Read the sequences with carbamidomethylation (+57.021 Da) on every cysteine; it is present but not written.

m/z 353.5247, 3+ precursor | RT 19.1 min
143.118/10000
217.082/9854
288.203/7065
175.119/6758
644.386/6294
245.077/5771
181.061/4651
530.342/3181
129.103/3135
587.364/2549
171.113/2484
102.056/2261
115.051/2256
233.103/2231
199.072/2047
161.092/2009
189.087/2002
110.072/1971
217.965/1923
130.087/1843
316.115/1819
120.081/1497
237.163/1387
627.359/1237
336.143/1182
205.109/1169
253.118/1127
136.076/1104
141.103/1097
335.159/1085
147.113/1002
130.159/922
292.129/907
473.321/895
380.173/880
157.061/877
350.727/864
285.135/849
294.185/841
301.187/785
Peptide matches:
- DEAVNK(+114.04)IR 99%
Molecular formula: C43H75N15O16
Monoisotopic mass: 1057.5516 Da
Backbone bonds with an ion: 6 of 7
Taxon: Homo sapiens
Precursor neutral mass: 1057.552 Da
Labelled peaks:
| m/z | ion |
|---|---|
| 175.12 | y1 |
| 288.20 | y2 |
| 530.34 | y3 |
| 644.39 | y4 |
| 245.08 | b2 |
| 316.12 | b3 |
| 627.36 | y4-NH3 |
| 217.08 | a2 |
| 143.12 | AV-CO internal |
| 171.11 | AV internal |
| 102.06 | immonium E |

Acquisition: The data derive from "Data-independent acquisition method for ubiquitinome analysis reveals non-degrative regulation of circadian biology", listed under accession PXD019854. The origin of the sample is Homo sapiens. The digest was prepared with trypsin. Instrument = Q Exactive; fragmentation = HCD.